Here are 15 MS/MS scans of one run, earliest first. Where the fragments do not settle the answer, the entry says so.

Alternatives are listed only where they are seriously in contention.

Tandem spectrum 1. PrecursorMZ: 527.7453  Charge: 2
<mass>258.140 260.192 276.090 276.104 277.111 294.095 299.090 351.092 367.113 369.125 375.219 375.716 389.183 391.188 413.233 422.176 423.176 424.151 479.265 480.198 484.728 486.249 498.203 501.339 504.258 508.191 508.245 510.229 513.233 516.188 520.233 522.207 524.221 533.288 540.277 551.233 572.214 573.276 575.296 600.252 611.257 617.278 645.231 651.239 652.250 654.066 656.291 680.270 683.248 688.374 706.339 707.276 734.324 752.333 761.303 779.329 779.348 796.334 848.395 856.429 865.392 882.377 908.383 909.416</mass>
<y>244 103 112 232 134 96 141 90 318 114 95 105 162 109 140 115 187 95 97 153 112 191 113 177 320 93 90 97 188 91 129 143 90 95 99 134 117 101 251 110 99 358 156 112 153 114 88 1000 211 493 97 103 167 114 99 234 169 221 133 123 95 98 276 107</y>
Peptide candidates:
* S(-h2o)HC(cam)IAEVEK, very likely
Matched intensity: 39%; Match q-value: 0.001
Interpreted peaks: {"375.219": "y3", "504.258": "y4", "575.296": "y5", "688.374": "y6", "848.395": "y7", "367.113": "b3", "480.198": "b4", "551.233": "b5", "680.270": "b6", "779.348": "b7", "908.383": "b8", "258.140": "y2-H2O", "486.249": "y4-H2O", "484.728": "y8-NH3++", "413.233": "IAEV internal"}

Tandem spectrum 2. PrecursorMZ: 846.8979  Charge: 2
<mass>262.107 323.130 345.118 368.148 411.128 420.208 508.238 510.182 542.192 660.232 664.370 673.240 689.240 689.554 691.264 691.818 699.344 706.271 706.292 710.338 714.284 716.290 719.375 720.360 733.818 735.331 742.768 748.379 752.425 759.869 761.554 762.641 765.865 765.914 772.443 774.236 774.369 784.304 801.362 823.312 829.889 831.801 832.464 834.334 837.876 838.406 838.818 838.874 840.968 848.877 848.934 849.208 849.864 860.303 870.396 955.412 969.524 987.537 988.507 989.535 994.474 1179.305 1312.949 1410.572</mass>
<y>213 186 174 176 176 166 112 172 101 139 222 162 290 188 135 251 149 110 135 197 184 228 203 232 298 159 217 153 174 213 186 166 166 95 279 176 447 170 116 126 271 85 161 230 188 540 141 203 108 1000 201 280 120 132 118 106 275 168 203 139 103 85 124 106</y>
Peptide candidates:
* LLGTHLHSQPSC(cam)SQQ, toss-up
Interpreted peaks: {"706.292": "y6", "834.334": "y7", "733.818": "y13++", "772.443": "b7", "987.537": "b9", "969.524": "b9-H2O", "838.406": "parent-NH3++"}

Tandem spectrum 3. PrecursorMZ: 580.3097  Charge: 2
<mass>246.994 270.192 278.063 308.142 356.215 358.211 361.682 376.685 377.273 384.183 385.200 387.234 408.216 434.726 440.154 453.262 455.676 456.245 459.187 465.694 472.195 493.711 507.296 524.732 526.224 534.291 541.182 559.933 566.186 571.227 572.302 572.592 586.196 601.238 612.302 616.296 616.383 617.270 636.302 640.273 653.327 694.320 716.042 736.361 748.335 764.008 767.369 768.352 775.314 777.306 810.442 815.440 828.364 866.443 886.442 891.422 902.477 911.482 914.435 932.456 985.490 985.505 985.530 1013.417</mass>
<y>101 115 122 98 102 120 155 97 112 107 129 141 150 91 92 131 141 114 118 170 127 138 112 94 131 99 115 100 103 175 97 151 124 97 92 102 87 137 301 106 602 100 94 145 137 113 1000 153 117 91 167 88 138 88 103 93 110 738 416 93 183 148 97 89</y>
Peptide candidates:
* RIPGNN(deam)NFVK, very likely
Matched intensity: 29%; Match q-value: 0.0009
Interpreted peaks: {"507.296": "y4", "736.361": "y6", "270.192": "b2", "653.327": "b6", "767.369": "b7", "384.183": "b7++", "914.435": "b8", "636.302": "b6-NH3", "886.442": "a8"}

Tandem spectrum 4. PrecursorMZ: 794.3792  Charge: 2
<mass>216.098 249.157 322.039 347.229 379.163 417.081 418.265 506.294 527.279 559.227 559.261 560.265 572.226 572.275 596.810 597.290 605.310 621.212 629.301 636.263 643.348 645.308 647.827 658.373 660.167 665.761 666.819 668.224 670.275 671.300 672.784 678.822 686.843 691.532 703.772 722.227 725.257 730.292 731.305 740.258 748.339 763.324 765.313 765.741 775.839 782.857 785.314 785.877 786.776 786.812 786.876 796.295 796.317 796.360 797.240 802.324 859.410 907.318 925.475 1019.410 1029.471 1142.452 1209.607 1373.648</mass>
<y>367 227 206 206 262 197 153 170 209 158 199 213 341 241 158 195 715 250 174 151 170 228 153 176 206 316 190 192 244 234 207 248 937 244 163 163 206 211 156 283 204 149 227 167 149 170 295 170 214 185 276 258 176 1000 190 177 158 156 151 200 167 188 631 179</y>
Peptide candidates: unassigned

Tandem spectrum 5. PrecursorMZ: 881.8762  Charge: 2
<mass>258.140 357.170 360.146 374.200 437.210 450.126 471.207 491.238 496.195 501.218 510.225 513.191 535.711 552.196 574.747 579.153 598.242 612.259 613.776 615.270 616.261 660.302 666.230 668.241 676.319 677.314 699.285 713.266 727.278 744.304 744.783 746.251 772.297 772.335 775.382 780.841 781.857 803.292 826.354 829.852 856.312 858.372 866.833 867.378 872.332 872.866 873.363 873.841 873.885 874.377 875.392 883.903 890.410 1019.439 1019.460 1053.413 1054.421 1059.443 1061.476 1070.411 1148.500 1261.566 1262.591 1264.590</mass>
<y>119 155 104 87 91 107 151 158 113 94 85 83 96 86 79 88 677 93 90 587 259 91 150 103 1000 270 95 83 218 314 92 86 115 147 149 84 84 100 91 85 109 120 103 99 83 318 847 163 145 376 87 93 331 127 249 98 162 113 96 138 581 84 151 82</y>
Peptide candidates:
* N(deam)SGQNLEEDVGQSEQK, long shot
* NSGQ(deam)NLEEDVGQSEQK, long shot
* NSGQN(deam)LEEDVGQSEQK, long shot
Localization is not certain.
Interpreted peaks for the first candidate: {"491.238": "y4", "676.319": "y6", "775.382": "y7", "890.410": "y8", "1019.460": "y9", "510.225": "y9++", "1148.500": "y10", "574.747": "y10++", "1261.566": "y11", "780.841": "y14++", "615.270": "b6", "744.304": "b7", "873.363": "b8", "258.140": "y2-NH3", "501.218": "y9-H2O++", "772.335": "y14-NH3++", "598.242": "b6-NH3", "727.278": "b7-NH3", "856.312": "b8-NH3", "1070.411": "b10-NH3", "872.866": "parent-H2O++", "357.170": "NLE internal"}

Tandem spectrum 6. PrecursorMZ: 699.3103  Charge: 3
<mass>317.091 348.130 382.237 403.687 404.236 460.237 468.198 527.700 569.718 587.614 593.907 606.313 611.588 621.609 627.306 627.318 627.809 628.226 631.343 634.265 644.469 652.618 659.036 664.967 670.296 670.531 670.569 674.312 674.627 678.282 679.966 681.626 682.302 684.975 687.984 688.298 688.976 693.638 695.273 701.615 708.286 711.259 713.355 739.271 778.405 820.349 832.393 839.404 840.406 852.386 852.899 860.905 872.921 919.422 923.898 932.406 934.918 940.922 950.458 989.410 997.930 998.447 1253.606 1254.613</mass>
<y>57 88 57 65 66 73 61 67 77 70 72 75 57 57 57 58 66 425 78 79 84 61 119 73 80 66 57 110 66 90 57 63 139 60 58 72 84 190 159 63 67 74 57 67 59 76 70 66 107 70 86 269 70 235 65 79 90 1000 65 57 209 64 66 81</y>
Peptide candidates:
* SQC(cam)GC(cam)LHPAGSYFK(carb)VGER, long shot
Interpreted peaks: {"460.237": "y4", "631.343": "y5", "778.405": "y6", "1253.606": "y11", "627.318": "y11++", "832.393": "y14++", "860.905": "y15++", "940.922": "y16++", "670.296": "y17+++", "852.386": "y15-NH3++", "932.406": "y16-NH3++", "569.718": "b11-NH3++", "348.130": "a3", "693.638": "parent-NH3+++", "468.198": "GC(cam)LH internal", "1254.613": "y11 isotope"}

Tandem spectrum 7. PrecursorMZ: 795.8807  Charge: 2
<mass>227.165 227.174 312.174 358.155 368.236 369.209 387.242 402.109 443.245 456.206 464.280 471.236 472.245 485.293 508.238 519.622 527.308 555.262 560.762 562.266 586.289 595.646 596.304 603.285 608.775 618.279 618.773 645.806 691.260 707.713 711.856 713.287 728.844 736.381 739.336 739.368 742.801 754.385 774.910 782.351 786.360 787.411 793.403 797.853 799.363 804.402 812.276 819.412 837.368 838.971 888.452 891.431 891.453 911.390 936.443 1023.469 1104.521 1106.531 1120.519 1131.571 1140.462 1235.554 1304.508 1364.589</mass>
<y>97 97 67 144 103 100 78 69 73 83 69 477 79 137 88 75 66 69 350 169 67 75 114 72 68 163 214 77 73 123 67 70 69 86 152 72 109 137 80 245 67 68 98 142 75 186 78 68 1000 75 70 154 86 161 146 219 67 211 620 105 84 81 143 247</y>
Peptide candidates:
* LLEDPSVGC(cam)ISGSEK, near certain
Matched intensity: 47%; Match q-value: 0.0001
Interpreted peaks: {"837.368": "y8", "936.443": "y9", "1023.469": "y10", "1120.519": "y11", "560.762": "y11++", "1235.554": "y12", "618.279": "y12++", "1364.589": "y13", "739.336": "y14++", "227.174": "b2", "471.236": "b4", "754.385": "b7", "603.285": "y6-NH3", "736.381": "b7-H2O", "793.403": "b8-H2O", "443.245": "a4", "358.155": "LED internal"}

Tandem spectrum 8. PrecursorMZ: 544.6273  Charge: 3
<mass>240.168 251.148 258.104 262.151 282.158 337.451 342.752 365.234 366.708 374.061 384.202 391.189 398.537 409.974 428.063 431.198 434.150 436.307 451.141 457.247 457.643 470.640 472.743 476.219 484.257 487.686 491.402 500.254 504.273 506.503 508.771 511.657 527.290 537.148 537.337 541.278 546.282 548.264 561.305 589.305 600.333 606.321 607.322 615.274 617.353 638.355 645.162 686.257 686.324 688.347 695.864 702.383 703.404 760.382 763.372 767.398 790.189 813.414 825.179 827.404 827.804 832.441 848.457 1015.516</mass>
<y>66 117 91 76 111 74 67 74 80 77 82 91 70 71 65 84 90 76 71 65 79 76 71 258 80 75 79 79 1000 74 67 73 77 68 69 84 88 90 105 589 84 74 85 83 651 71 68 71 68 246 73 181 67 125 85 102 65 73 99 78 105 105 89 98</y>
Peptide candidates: unassigned

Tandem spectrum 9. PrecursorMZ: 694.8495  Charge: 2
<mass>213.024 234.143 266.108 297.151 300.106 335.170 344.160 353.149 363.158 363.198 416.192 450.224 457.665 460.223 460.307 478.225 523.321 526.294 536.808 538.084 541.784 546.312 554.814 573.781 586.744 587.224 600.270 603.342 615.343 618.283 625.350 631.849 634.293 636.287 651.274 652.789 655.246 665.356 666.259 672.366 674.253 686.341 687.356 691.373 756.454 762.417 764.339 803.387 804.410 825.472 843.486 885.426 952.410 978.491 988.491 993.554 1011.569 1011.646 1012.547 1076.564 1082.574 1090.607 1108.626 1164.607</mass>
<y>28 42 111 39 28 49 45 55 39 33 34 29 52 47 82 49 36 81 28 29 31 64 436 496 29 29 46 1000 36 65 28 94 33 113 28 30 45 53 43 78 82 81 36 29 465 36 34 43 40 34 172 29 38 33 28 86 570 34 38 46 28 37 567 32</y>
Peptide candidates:
* HSQPWQVLVASH, long shot
Interpreted peaks: {"526.294": "y5", "1164.607": "y10", "636.287": "b5", "764.339": "b6", "618.283": "b5-H2O", "686.341": "parent-NH3++"}

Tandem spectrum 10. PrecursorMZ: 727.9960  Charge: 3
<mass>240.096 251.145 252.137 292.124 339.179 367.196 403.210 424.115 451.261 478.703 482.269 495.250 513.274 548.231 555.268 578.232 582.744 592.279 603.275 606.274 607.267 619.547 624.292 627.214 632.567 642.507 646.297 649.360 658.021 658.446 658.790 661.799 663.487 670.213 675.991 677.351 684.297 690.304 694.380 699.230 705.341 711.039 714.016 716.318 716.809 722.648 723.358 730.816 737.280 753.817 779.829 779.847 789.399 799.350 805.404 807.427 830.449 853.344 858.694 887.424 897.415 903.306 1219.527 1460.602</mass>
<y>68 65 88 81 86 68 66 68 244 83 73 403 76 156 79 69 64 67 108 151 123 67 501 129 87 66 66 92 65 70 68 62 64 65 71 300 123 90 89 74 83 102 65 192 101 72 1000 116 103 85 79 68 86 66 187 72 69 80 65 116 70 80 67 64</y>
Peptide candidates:
* LHLSPEQC(cam)SN(-nh3)FYVEQYGK, long shot
Interpreted peaks: {"367.196": "y3", "495.250": "y4", "624.292": "y5", "723.358": "y6", "690.304": "y17+++", "251.145": "b2", "451.261": "b4", "677.351": "b6", "339.179": "b6++", "805.404": "b7", "403.210": "b7++", "779.847": "b13++", "606.274": "y5-H2O", "607.267": "y5-NH3", "705.341": "y6-H2O", "649.360": "a6", "292.124": "QY internal", "699.230": "PEQC(cam)SN(-nh3) internal"}

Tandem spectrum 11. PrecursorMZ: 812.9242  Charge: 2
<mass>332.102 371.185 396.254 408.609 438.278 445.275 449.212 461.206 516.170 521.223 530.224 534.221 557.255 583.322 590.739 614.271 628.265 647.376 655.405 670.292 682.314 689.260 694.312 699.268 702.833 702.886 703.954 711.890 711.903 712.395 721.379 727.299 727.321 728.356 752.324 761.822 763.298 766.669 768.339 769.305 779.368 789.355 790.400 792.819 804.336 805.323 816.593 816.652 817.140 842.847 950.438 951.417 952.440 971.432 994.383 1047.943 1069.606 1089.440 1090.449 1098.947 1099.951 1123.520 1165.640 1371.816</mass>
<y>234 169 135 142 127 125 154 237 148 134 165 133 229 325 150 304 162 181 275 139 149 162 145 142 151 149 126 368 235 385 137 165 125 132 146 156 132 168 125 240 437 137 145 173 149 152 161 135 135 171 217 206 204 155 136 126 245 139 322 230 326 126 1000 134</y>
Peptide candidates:
* SDEKPGIGGEPLLGQK, likely
Interpreted peaks: {"445.275": "y4", "655.405": "y6", "1165.640": "y12", "583.322": "y12++", "647.376": "y13++", "711.903": "y14++", "332.102": "b3", "557.255": "b5", "614.271": "b6", "702.886": "y14-H2O++", "952.440": "b10-H2O", "396.254": "KPGI internal"}

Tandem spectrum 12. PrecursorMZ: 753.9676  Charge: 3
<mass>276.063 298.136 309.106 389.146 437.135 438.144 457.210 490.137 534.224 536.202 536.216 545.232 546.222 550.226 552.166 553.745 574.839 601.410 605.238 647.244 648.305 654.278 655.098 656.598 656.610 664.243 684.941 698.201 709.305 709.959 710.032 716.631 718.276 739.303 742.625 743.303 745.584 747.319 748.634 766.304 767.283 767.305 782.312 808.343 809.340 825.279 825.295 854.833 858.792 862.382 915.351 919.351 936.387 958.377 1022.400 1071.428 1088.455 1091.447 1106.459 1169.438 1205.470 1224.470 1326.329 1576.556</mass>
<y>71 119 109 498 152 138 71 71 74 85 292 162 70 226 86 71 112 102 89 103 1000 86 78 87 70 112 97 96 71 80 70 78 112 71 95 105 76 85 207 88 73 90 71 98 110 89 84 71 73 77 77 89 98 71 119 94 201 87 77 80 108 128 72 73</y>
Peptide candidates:
* DC(cam)IFC(cam)ELTDST(-h2o)QC(cam)PGTSMR, long shot
* DC(cam)IFC(cam)ELTDS(-h2o)TQC(cam)PGTSMR, long shot
Localization is not certain.
Interpreted peaks for the first candidate: {"648.305": "y6", "808.343": "y7", "936.387": "y8", "1106.459": "y10", "553.745": "y10++", "276.063": "b2", "389.146": "b3", "536.216": "b4", "825.295": "b6", "534.224": "y5-NH3", "1088.455": "y10-H2O", "545.232": "y10-NH3++", "709.305": "y13-H2O++", "550.226": "IFC(cam)E internal"}

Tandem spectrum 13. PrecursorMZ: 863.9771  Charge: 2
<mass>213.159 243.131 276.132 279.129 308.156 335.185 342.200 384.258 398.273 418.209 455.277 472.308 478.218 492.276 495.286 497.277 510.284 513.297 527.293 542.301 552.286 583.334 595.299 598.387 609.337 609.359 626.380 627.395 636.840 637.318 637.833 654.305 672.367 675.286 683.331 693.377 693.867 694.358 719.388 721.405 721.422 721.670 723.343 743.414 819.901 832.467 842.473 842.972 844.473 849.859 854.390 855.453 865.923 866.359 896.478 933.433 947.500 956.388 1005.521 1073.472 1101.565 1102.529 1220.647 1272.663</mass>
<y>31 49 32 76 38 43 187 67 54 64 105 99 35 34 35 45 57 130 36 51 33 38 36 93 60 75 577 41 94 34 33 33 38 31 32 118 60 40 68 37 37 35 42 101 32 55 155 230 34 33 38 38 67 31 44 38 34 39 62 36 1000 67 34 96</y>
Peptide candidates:
* IEVIK(carb)PGDLGVDLTSK, toss-up
Interpreted peaks: {"335.185": "y3", "719.388": "y7", "832.467": "y8", "947.500": "y9", "1101.565": "y11", "1272.663": "y12", "636.840": "y12++", "693.377": "y13++", "243.131": "b2", "342.200": "b3", "455.277": "b4", "626.380": "b5", "609.359": "b5-NH3", "598.387": "a5", "855.453": "parent-NH3++", "213.159": "VI internal", "384.258": "VIK(carb) internal", "513.297": "EVIK(carb) internal"}

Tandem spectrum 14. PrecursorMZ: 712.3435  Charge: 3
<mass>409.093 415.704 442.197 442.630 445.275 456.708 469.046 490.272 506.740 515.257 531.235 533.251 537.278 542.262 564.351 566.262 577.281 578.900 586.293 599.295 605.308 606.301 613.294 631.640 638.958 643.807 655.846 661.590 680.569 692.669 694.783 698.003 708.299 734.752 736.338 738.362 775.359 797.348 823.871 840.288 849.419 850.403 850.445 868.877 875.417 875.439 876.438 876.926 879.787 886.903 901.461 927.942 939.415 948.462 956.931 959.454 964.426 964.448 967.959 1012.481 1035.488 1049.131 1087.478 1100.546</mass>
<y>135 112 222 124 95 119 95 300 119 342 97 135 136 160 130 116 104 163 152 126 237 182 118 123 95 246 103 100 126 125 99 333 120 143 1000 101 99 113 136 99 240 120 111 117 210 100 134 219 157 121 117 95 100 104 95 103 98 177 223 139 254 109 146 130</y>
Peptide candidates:
* TVFTHGSQK(carb)AADIMDAMLR, very likely
Matched intensity: 42%; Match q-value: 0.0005
Interpreted peaks: {"490.272": "y4", "605.308": "y5", "736.338": "y6", "849.419": "y7", "964.448": "y8", "1035.488": "y9", "775.359": "y14++", "967.959": "y17++", "586.293": "b5", "515.257": "b9++", "1100.546": "b10", "643.807": "b12++", "738.362": "y13-NH3++", "959.454": "y17-NH3++", "1012.481": "b9-NH3", "506.740": "b9-NH3++", "542.262": "b10-NH3++", "577.281": "b11-H2O++", "850.403": "b16-NH3++"}

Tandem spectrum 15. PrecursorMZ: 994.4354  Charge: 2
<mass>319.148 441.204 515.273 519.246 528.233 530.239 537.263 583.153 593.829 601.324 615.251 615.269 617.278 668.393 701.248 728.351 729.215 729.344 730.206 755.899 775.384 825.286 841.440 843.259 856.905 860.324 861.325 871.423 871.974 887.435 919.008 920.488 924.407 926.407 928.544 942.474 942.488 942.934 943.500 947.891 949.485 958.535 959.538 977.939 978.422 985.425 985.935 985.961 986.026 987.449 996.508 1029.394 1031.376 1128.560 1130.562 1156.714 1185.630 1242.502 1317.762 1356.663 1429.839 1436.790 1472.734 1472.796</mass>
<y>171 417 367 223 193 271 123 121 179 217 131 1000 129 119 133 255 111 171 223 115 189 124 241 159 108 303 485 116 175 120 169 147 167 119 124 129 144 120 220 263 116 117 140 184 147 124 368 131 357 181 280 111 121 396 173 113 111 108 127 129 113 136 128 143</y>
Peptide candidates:
* ESDEGDNLWTLLSSPSTH, very likely
Matched intensity: 32%; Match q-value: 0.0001
Interpreted peaks: {"441.204": "y4", "528.233": "y5", "615.269": "y6", "728.351": "y7", "841.440": "y8", "942.488": "y9", "1128.560": "y10", "860.324": "b8", "729.215": "b7-H2O", "730.206": "b7-NH3", "1029.394": "b9-NH3", "1242.502": "b11-H2O", "985.425": "parent-H2O++", "985.935": "parent-NH3++"}

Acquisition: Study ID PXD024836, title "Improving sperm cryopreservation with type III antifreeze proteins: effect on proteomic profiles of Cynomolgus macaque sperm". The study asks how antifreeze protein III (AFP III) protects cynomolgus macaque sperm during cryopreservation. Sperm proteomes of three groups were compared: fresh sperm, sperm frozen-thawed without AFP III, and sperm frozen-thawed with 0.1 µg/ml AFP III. Conditions of this sample: organism: Macaca fascicularis; material: sperm. Peptides were produced with trypsin as the protease. The mass spectrometer was timsTOF Pro.